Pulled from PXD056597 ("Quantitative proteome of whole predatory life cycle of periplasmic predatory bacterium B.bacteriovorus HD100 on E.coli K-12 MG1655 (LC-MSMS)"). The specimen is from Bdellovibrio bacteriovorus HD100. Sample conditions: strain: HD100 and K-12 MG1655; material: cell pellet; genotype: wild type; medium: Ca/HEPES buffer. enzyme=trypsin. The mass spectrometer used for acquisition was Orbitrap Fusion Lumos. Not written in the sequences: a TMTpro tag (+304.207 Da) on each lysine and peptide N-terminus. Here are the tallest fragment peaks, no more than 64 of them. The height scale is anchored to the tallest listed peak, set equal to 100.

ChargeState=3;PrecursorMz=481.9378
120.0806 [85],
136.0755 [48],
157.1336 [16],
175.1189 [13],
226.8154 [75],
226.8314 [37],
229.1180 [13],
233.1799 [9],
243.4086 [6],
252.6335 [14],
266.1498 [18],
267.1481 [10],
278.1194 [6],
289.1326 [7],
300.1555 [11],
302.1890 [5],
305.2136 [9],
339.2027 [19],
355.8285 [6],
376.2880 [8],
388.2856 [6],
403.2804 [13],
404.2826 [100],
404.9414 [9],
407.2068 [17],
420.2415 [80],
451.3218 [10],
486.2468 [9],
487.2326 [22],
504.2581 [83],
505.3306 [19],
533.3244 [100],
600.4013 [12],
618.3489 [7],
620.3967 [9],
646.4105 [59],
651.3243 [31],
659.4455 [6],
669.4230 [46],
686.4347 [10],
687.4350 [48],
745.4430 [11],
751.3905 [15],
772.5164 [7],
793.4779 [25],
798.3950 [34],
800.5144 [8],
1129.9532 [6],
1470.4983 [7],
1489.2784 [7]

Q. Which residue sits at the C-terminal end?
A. Arginine (R)

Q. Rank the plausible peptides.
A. DIIFFPTMR (99%)

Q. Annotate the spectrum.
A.
175.12: y1
407.21: y3
504.26: y4
252.63: y4 2+
651.32: y5
798.40: y6
420.24: b1
533.32: b2
646.41: b3
793.48: b4
289.13: y2-NH3
486.25: y4-H2O
487.23: y4-NH3
505.33: a2
120.08: immonium F
305.21: cleaved tag

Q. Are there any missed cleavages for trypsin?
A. The peptide contains none.

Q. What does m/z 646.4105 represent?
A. The identity of the m/z 646.4105 peak is b3: the first 3 residues (DII), charge 1+.